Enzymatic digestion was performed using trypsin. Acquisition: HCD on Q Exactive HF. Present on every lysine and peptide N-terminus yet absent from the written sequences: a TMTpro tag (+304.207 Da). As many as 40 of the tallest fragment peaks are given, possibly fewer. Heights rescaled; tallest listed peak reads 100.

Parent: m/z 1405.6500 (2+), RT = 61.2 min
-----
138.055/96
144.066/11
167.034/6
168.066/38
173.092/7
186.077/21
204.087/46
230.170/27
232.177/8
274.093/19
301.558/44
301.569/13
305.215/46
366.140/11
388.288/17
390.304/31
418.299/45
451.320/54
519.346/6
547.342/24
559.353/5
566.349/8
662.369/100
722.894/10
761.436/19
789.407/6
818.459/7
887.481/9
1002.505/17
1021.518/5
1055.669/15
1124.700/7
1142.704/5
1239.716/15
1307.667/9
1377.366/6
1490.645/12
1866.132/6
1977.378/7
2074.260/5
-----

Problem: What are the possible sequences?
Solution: IEDVGS(ph)DEEDDS(ph)GKDK, 99%

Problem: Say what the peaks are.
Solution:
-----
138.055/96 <?>
144.066/11 <?>
167.034/6 <?>
168.066/38 <?>
173.092/7 <?>
186.077/21 <?>
204.087/46 <?>
230.170/27 <?>
232.177/8 <?>
274.093/19 <?>
301.558/44 <?>
301.569/13 <?>
305.215/46 <cleaved tag>
366.140/11 <?>
388.288/17 <?>
390.304/31 <a1>
418.299/45 <b1>
451.320/54 <y1>
519.346/6 <a2>
547.342/24 <b2>
559.353/5 <?>
566.349/8 <y2>
662.369/100 <b3>
722.894/10 <?>
761.436/19 <b4>
789.407/6 <?>
818.459/7 <b5>
887.481/9 <b6-H3PO4>
1002.505/17 <b7-H3PO4>
1021.518/5 <?>
1055.669/15 <y4>
1124.700/7 <y5-H3PO4>
1142.704/5 <?>
1239.716/15 <y6-H3PO4>
1307.667/9 <?>
1377.366/6 <?>
1490.645/12 <b11-H3PO4>
1866.132/6 <?>
1977.378/7 <?>
2074.260/5 <?>
-----

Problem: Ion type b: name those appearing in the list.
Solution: b1, b2, b3, b4 and b5.

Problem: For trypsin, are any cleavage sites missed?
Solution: Missed cleavages: 1; C-terminal to K14.

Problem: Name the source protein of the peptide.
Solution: Heat shock protein HSP 90-beta (Hsp90ab1, P11499), residues 250 to 265.